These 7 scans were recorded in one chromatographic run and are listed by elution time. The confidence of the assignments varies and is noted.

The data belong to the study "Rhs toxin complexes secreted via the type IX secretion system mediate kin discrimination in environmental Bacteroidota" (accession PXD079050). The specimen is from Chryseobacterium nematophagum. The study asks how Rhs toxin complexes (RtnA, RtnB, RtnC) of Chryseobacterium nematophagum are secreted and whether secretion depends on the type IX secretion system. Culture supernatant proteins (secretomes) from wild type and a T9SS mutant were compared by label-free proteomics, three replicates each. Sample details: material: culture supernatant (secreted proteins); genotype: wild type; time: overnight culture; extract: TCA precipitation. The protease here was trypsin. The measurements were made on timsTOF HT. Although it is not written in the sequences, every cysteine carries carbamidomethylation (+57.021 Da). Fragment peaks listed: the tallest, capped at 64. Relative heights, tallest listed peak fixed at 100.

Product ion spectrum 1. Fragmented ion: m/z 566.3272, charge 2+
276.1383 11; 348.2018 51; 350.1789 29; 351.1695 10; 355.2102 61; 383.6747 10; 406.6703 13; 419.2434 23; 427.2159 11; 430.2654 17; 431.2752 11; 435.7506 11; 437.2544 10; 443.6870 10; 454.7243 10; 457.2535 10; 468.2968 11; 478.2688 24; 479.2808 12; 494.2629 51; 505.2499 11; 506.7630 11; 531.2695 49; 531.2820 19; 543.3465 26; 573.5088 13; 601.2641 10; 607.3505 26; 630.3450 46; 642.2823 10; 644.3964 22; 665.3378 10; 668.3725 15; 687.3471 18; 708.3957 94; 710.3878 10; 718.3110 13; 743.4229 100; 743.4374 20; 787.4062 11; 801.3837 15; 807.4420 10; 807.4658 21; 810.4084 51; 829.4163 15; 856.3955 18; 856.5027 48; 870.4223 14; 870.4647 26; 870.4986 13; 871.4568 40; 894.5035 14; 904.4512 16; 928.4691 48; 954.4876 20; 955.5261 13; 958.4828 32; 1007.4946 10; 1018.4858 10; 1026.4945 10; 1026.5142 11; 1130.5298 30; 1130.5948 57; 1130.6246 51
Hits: {"M[Oxidation]KIIVPMAGR": "90%"}
Error: +8.3 ppm; Bond coverage: 4 of 9
Marked peaks:
531.2695	y5
630.3450	y6
743.4229	y7
856.5027	y8
276.1383	b2

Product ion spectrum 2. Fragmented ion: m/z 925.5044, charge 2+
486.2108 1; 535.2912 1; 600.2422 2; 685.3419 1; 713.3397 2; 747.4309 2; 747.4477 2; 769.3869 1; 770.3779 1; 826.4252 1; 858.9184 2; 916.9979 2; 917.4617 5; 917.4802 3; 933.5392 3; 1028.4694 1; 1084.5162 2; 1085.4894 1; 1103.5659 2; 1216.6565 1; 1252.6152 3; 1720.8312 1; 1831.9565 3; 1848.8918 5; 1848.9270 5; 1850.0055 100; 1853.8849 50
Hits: {"KGVSYVLSVPVNNTSGTK": "60%"}
Marked peaks:
917.4617	y9
1103.5659	y11
1216.6565	y12
535.2912	b5
747.4477	b7
933.5392	b9
916.9979	p-NH3²⁺
1850.0055	p

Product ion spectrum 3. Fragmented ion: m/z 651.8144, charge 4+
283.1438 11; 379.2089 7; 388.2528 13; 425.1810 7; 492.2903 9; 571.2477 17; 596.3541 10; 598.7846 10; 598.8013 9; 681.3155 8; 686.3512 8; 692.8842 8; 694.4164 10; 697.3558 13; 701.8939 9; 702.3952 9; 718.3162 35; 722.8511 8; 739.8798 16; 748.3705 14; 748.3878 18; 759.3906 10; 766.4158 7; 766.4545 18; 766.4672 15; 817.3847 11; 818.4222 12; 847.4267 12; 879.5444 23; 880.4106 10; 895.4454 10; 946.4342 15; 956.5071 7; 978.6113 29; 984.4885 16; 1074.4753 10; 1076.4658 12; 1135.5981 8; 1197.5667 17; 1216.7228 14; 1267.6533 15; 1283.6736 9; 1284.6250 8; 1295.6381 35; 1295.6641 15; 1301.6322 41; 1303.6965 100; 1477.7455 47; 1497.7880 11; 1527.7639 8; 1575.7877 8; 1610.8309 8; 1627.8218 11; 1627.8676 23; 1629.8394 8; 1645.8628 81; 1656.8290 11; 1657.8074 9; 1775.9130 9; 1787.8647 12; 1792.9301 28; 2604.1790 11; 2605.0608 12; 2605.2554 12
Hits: {"RTDLPTYHPDVVTYEVFDHDGK": "90%"}
Error: -0.3 ppm; Bond coverage: 9 of 21
Marked peaks:
571.2477	y5
718.3162	y6
817.3847	y7
946.4342	y8
847.4267	b7
984.4885	b8
598.7846	b10²⁺
1295.6381	b11
748.3878	b13²⁺
1787.8647	b15
1477.7455	b13-H2O

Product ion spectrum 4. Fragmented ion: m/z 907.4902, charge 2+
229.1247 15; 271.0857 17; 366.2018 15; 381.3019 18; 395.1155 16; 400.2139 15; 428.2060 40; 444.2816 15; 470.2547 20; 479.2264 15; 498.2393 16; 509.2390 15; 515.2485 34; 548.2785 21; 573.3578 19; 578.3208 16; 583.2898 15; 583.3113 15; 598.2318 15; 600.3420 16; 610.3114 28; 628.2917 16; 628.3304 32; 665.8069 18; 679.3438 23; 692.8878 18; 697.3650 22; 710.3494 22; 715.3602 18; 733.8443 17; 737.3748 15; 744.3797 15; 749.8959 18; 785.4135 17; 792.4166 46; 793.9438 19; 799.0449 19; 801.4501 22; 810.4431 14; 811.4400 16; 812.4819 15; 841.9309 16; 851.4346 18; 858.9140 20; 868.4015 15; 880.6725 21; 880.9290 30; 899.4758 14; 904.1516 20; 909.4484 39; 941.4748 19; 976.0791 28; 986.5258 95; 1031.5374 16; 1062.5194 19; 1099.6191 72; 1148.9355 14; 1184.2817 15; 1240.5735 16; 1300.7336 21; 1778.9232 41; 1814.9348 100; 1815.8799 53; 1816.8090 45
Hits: {"LDQASLSLGQNNIVDVK": "90%"}
Error: +4.2 ppm; Bond coverage: 7 of 16; Protein match: Cell surface protein SprA (sprA, A0A3M7TB84); Species: Chryseobacterium nematophagum
Marked peaks:
573.3578	y5
801.4501	y7
986.5258	y9
1099.6191	y10
428.2060	b4
515.2485	b5
628.3304	b6
715.3602	b7
841.9309	y16-H2O²⁺
610.3114	b6-H2O
697.3650	b7-H2O
810.4431	b8-H2O

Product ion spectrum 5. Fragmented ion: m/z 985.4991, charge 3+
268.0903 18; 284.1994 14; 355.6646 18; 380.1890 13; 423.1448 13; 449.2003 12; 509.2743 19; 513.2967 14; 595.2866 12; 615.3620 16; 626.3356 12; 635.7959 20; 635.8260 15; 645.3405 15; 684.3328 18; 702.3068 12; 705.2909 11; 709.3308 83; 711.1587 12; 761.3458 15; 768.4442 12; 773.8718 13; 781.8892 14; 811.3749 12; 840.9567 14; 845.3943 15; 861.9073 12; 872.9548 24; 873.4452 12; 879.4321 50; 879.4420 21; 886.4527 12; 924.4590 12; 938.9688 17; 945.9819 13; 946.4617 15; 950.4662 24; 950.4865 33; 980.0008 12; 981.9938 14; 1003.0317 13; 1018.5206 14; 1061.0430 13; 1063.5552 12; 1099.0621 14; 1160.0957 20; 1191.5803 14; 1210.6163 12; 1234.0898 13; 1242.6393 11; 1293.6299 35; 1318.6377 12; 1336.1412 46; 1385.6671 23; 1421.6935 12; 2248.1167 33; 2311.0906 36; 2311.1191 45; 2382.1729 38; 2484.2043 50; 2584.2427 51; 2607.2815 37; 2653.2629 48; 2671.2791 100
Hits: {"LAVSTTADYAAFHGGTLSGALAGINATM[Oxidation]TR": "90%"}
Error: +5.1 ppm; Bond coverage: 11 of 29
Marked peaks:
595.2866	y5
709.3308	y6
879.4321	y8
950.4662	y9
1063.5552	y10
945.9819	y19²⁺
2311.1191	y23
2382.1729	y24
1191.5803	y24²⁺
2584.2427	y26
2671.2791	y27
1336.1412	y27²⁺
1385.6671	y28²⁺
284.1994	b3
946.4617	b20²⁺
2607.2815	y27-CH4SO
2653.2629	y27-H2O

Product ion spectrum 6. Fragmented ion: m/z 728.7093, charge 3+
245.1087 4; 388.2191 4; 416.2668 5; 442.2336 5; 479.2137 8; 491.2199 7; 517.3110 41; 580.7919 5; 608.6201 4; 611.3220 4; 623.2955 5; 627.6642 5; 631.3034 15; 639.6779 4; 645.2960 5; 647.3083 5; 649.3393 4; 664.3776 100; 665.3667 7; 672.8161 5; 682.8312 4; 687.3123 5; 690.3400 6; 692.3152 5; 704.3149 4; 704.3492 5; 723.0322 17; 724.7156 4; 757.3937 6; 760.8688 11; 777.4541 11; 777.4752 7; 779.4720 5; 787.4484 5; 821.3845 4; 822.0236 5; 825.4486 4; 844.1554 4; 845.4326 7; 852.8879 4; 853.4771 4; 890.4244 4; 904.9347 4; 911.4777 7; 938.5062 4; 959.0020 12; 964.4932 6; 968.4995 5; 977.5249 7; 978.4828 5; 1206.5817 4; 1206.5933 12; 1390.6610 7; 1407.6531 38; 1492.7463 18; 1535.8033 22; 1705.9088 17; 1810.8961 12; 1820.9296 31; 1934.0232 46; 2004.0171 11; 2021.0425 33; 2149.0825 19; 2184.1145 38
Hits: {"YSLDGIKWQDSNIFTGLAR": "99%"}
Error: +2.3 ppm; Bond coverage: 13 of 18
Marked peaks:
416.2668	y4
517.3110	y5
664.3776	y6
777.4541	y7
611.3220	y11²⁺
704.3492	y12²⁺
1535.8033	y13
1705.9088	y15
1820.9296	y16
1934.0232	y17
2021.0425	y18
479.2137	b4
1206.5817	b10
647.3083	b11²⁺
1407.6531	b12
760.8688	b13²⁺
1390.6610	y12-NH3
959.0020	y17-NH3²⁺
2004.0171	y18-NH3
631.3034	b6-H2O
904.9347	b16-NH3²⁺
723.0322	p-NH3³⁺
2184.1145	p

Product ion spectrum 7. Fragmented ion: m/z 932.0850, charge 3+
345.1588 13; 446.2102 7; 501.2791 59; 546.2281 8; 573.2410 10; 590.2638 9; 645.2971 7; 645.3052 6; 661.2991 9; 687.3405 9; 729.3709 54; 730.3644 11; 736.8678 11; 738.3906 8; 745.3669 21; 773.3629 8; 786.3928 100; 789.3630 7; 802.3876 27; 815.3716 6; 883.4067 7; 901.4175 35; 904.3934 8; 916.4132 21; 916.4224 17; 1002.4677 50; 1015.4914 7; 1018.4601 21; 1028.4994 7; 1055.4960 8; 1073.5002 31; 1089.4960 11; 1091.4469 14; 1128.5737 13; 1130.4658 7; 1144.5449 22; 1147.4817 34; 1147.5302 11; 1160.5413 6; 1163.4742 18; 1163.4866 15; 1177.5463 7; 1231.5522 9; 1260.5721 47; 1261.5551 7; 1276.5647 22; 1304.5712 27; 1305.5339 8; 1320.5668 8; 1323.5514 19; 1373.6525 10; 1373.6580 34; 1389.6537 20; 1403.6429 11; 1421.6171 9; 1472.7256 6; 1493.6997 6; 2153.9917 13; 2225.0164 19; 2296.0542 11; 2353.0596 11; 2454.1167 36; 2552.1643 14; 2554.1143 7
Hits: {"GLTGGFGSHSVCGGFRAGSCGRSFGYR": "60%"}
Marked peaks:
1002.4677	y8
1089.4960	y9
1373.6525	y12
687.3405	y12²⁺
901.4175	b10
1421.6171	b15
789.3630	b16²⁺
883.4067	b10-H2O
1403.6429	b15-H2O
Apparently also in the isolation window: NMVTGAAQMDGAILVCAATDGPM[Oxidation]PQTR [z=3] - b3 345.1588, b4 446.2102, y4 501.2791, b7 645.3052, y6 745.3669, b8 773.3629, y7 802.3876, y9 1018.4601, y11 1160.5413, b13 1260.5721, y12 1320.5668, b14 1373.6580, b15 1472.7256